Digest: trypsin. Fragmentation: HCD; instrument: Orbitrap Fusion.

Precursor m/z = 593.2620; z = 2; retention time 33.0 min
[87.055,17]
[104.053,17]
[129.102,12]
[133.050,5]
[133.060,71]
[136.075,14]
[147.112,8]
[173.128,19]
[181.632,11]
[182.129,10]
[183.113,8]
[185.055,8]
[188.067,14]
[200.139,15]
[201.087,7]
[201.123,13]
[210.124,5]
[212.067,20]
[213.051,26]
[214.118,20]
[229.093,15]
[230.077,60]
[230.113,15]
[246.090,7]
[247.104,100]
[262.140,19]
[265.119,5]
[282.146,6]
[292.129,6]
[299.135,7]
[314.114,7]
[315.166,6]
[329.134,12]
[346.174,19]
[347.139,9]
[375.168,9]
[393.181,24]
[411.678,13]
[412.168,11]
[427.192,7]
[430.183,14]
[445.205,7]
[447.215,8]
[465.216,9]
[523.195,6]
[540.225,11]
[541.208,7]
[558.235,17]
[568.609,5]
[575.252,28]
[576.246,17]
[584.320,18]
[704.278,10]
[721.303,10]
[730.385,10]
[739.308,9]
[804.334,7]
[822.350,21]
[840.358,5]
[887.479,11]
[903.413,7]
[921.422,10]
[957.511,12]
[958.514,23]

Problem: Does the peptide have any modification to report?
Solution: No modification to report.

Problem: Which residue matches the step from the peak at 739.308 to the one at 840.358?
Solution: Difference 101.050, in line with threonine (T) (residue mass 101.048).

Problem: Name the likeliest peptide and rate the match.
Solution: MGGTTQYTVNN [0.99]

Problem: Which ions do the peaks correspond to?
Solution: {"133.06": "y1", "247.10": "y2", "346.17": "y3", "447.22": "y4", "246.09": "b3", "347.14": "b4", "576.25": "b6", "739.31": "b7", "840.36": "b8", "229.09": "y2-H2O", "230.08": "y2-NH3", "558.24": "b6-H2O", "721.30": "b7-H2O", "822.35": "b8-H2O", "921.42": "b9-H2O", "173.13": "int TV-CO", "183.11": "int TV-H2O", "201.12": "int TV", "214.12": "int VN", "230.11": "int TQ", "265.12": "int YT", "292.13": "int QY", "315.17": "int TVN", "87.06": "N immonium", "104.05": "M immonium", "136.08": "Y immonium"}

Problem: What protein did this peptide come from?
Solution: Ribulose bisphosphate carboxylase/oxygenase activase, chloroplastic (RCA, P10896), residues 237 to 247 (not unique: other genes encoding it, 1).

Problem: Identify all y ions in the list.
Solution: y1, y2, y3 and y4.

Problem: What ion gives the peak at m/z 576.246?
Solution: Identity of m/z 576.246: b6 - the first 6 residues (MGGTTQ), charge 1+.